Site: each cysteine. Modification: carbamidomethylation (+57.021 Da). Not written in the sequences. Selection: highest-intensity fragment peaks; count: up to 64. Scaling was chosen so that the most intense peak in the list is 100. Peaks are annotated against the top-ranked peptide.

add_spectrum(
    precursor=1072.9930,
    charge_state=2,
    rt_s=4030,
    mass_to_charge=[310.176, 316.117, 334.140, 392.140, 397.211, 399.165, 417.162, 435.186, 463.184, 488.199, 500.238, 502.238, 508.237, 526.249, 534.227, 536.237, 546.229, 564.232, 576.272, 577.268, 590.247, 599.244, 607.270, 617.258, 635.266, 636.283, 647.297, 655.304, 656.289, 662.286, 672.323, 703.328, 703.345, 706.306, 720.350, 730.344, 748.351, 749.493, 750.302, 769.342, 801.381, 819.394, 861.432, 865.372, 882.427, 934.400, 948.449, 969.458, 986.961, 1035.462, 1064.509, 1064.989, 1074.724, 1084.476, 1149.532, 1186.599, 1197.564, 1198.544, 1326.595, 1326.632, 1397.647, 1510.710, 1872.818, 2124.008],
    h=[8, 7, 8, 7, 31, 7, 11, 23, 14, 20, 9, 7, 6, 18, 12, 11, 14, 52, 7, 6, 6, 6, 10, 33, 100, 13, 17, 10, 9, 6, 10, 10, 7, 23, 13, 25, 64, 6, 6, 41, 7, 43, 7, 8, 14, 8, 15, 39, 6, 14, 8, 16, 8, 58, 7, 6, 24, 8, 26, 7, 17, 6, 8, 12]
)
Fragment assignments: 310.176 y(2), 316.117 int DEA, 334.140 int AFD, 397.211 y(3), 435.186 b(4), 463.184 int AFDE, 508.237 y(4)-H2O, 526.249 y(4), 534.227 y(9)-NH3++, 536.237 a(5), 546.229 b(5)-H2O, 564.232 b(5), 607.270 a(6), 617.258 b(6)-H2O, 635.266 b(6), 655.304 y(5), 730.344 b(7)-H2O, 748.351 b(7), 769.342 y(6), 801.381 b(8)-H2O, 819.394 b(8), 882.427 y(7), 948.449 b(9), 969.458 y(8), 986.961 y(17)++, 1084.476 y(9), 1197.564 y(10), 1326.595 y(11), 1397.647 y(12), 1510.710 y(13)
Proposed sequence: TAFDEAIAELDSLNEESYK (99%)
Chemical formula: C93H141N21O37
Monoisotopic mass: 2143.9797 Da
Matched intensity: 70%
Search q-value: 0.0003
Neutral mass: 2143.971 Da
Stretches of unproven order: T1-A2, F3-D4, Y18-K19

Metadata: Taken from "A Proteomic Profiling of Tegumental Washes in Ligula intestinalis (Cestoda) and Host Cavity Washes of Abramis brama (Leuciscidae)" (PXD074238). Sample conditions: extract: PBS wash with protease inhibitors. The enzyme used for digestion was trypsin. Data acquired on timsTOF Pro.